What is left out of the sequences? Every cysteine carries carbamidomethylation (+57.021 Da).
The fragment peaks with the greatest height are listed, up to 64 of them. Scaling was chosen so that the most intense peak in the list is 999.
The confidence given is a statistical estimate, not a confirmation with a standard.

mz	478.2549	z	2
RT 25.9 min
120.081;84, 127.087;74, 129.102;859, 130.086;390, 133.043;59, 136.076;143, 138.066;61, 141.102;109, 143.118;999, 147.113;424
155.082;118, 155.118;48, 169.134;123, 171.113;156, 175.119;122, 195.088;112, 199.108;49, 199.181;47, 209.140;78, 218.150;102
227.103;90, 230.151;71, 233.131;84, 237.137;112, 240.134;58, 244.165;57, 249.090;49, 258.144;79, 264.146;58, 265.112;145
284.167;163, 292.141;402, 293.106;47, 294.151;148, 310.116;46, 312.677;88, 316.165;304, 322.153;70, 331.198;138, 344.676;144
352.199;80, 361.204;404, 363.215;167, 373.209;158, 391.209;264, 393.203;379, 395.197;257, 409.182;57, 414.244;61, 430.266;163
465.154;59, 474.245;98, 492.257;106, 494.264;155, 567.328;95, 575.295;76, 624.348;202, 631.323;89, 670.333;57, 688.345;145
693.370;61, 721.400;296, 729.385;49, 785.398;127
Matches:
#1 AVPGHVTM(+15.99)K (prob. 0.99)
Mods: oxidation on M8 | Elemental formula: C41H70N12O12S | Mass error: -0.5 ppm | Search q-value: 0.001 | Measured neutral mass: 954.495 Da | Stretches of unproven order: A1-V2
Peak identities: y1-H2O (129.102); y1-NH3 (130.086); a2 (143.118); y1 (147.113); b2 (171.113); y2-CH4SO (230.151); y5-CH4SO++ (284.167); PGH internal (292.141); y2 (294.151); y6-CH4SO++ (312.677); y5++ (316.165); y3-CH4SO (331.198); y6++ (344.676); y7-CH4SO++ (361.204); VPGH internal (391.209); y7++ (393.203); y3 (395.197); y4-CH4SO (430.266); PGHVT internal (492.257); y4 (494.264); y5-CH4SO (567.328); y6-CH4SO (624.348); y5 (631.323); y6-H2O (670.333); y6 (688.345); y7-CH4SO (721.400); y7 (785.398)

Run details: The peptides result from digestion with trypsin. Spectra were recorded on Q Exactive using HCD fragmentation.